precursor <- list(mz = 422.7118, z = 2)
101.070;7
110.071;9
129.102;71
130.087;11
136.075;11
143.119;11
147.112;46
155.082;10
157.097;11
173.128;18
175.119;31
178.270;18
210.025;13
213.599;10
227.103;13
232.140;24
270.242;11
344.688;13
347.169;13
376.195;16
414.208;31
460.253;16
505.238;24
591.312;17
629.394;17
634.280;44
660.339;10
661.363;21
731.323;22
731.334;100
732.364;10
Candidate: LPEESGGR
Match probability: 99%
Theoretical neutral mass: 843.4086 Da
Mass error: +0.5 ppm
Intensity explained: 35%
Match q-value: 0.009
Protein: RNA-binding protein 15 (Rbm15, Q0VBL3)
Location: 643-650
Taxon: Mus musculus
Observed mass: 843.409 Da
Order not shown by the fragments: S5-G6
Annotated peaks: 175.119 -> y1 | 232.140 -> y2 | 376.195 -> y4 | 505.238 -> y5 | 634.280 -> y6 | 731.334 -> y7

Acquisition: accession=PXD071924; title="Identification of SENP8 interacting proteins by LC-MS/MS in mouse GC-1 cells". The sample is from Mus musculus. The protease used was trypsin. The peptides were measured on Orbitrap Fusion Lumos. Note that fragments of known charge are reported as if singly charged.